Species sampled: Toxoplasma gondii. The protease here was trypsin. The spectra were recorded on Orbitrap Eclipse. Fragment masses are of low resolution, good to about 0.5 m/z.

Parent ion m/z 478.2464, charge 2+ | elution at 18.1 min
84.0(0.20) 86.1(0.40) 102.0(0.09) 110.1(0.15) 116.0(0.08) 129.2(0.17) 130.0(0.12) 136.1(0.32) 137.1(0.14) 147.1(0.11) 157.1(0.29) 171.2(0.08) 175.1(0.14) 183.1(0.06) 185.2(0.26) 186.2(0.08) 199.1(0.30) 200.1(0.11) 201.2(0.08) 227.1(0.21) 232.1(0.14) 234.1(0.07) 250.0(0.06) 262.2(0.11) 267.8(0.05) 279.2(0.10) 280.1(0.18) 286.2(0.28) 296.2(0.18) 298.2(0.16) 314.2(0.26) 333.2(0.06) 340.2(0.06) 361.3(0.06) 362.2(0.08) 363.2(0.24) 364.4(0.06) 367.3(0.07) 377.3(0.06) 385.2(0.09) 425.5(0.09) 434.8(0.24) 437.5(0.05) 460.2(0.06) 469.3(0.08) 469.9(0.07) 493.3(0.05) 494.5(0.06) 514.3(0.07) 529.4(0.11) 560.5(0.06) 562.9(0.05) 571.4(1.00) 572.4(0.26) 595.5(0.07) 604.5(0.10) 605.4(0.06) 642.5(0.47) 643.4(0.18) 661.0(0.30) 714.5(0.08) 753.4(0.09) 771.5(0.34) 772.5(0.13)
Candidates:
  SPEAPLEGR: very high
Modified residues: none
Formula: C40H66N12O15
Theoretical neutral mass: 954.4771 Da
Precursor error: +1.2 ppm
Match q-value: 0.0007
Protein: Uncharacterized protein (TGME49_249325, A0A125YK10)
Location: 121-129
Order not shown by the fragments: P5-L6
Marked peaks:
  571.4 y(5)
  642.5 y(6)
  86.1 L/I immonium
  771.5 y(7)
  157.1 a(2)
  286.2 a(3)
  314.2 b(3)
  185.2 b(2)
  572.4 y(5)+i
  434.8 y(8)(2+)
  643.4 y(6)+i
  296.2 b(3)-H2O
  175.1 y(1)
  232.1 y(2)
  772.5 y(7)+i
  753.4 y(7)-H2O or a(8)
  385.2 b(4)
  469.3 precursor-H2O(2+)
  595.5 b(6)
  367.3 b(4)-H2O
  361.3 y(3)